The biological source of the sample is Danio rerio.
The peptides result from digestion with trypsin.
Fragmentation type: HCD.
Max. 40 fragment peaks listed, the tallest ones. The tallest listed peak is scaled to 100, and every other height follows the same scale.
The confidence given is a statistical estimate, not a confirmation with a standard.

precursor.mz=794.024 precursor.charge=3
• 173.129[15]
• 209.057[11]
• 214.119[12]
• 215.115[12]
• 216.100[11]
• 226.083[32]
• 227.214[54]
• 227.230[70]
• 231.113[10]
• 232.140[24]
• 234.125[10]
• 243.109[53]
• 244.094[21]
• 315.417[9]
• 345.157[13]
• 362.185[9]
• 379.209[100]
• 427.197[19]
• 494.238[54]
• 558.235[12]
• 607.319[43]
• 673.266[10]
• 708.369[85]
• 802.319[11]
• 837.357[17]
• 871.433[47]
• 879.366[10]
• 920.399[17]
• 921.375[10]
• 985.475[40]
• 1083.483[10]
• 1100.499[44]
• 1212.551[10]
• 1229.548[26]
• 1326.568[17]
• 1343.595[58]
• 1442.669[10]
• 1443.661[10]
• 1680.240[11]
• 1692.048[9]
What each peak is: 232.140 -> y2 | 379.209 -> y3 | 494.238 -> y4 | 607.319 -> y5 | 708.369 -> y6 | 871.433 -> y7 | 985.475 -> y8 | 1100.499 -> y9 | 1229.548 -> y10 | 1343.595 -> y11 | 1442.669 -> y12 | 243.109 -> b2 | 837.357 -> b7 | 362.185 -> y3-NH3 | 1083.483 -> y9-NH3 | 1326.568 -> y11-NH3 | 226.083 -> b2-NH3 | 427.197 -> b4-H2O | 558.235 -> b5-H2O | 673.266 -> b6-NH3 | 920.399 -> b8-H2O | 921.375 -> b8-NH3 | 215.115 -> a2 | 214.119 -> internal VN | 216.100 -> internal NE-CO | 244.094 -> internal NE | 1443.661 -> y12 iso1
Best hit: NQTTMNFTVNEDNYTLDFGR (99%)
Modifications: none | Molecular formula: C101H150N28O37S | Calculated mass: 2379.0437 Da | Backbone bonds with an ion: 13 of 19 | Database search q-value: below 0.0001